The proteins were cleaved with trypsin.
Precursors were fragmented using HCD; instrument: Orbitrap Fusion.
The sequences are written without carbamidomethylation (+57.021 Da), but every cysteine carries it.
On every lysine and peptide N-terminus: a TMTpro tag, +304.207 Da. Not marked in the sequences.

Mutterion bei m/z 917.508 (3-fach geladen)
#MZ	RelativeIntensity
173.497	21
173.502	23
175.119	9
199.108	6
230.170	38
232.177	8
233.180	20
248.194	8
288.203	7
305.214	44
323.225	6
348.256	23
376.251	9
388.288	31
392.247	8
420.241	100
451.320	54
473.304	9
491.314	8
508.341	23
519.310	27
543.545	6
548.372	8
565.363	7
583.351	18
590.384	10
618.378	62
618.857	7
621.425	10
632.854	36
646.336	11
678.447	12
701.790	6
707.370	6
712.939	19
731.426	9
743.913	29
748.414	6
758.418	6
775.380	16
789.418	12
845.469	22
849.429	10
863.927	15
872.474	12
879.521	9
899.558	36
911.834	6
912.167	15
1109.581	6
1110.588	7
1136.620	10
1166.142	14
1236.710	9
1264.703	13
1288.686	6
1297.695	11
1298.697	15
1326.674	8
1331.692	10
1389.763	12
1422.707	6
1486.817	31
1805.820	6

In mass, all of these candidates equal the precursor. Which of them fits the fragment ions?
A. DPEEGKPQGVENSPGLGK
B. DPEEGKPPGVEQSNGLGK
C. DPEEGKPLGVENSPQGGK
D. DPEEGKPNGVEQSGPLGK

B fits best.

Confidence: 99%
Peak labels:
- 305.214: whole tag
- 392.247: a(1)
- 420.241: b(1)
- 451.320: y(1)
- 491.314: y(2)-NH3
- 508.341: y(2)
- 621.425: y(3)
- 632.854: b(6) 2+
- 646.336: b(3)
- 678.447: y(4)
- 743.913: y(12) 2+
- 748.414: internal EEGK
- 758.418: b(9) 2+
- 775.380: b(4)
- 845.469: internal PEEGK
- 872.474: b(11) 2+
- 879.521: y(6)
- 911.834: parent-NH3 3+
- 912.167: parent-NH3 3+ 13C
- 1136.620: y(8)
- 1166.142: y(17) 2+
- 1236.710: a(6)
- 1264.703: b(6)
- 1389.763: y(11)
- 1486.817: y(12)